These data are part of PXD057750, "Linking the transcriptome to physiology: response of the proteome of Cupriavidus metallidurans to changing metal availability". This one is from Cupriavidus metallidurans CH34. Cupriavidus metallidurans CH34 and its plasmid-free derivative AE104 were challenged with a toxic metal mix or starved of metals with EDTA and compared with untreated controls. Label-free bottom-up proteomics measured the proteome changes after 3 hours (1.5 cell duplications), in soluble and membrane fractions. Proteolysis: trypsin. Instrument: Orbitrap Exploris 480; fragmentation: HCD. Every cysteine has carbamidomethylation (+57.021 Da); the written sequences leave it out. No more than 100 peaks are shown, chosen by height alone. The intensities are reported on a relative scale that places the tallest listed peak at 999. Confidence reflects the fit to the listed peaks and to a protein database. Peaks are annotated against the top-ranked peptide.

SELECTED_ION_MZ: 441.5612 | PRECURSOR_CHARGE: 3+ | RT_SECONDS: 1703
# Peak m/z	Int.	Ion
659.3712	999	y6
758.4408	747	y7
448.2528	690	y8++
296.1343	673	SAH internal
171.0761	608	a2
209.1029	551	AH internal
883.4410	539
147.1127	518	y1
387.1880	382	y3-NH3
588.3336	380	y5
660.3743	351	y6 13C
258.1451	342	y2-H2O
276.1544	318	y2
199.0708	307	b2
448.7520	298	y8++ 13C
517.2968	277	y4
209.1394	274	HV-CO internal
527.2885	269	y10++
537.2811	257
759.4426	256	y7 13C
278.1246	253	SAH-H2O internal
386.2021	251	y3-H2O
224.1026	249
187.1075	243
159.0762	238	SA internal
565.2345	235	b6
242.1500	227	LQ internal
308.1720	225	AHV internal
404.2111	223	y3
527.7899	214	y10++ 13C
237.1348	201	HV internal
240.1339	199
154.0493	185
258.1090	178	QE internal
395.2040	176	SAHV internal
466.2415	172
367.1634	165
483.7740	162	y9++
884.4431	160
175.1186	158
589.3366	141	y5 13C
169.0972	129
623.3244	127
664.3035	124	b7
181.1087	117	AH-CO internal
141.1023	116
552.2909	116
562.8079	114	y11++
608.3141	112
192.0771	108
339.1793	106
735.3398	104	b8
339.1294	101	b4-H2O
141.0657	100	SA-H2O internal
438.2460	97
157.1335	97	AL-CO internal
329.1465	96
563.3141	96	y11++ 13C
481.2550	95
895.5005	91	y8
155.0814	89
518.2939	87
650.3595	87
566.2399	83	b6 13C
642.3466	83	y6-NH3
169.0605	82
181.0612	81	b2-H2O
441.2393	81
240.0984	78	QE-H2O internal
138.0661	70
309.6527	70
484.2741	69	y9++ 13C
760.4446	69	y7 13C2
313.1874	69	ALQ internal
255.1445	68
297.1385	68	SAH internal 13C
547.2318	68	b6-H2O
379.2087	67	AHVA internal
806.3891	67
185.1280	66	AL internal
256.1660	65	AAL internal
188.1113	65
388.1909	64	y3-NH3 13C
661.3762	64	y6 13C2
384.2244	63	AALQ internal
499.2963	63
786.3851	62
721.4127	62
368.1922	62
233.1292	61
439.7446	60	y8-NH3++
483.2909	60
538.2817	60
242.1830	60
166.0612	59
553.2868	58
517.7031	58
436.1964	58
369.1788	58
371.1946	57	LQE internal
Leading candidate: (-18.01)-ESASAHVAALQEK
P(correct): 90%
Other contenders: none
Elemental formula: C56H91N17O20
Mass error: -0.6 ppm
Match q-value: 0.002
From protein: Cell division protein FtsZ (ftsZ, Q1LIN1)
Protein's organism: Cupriavidus metallidurans
Observed mass: 1321.662 Da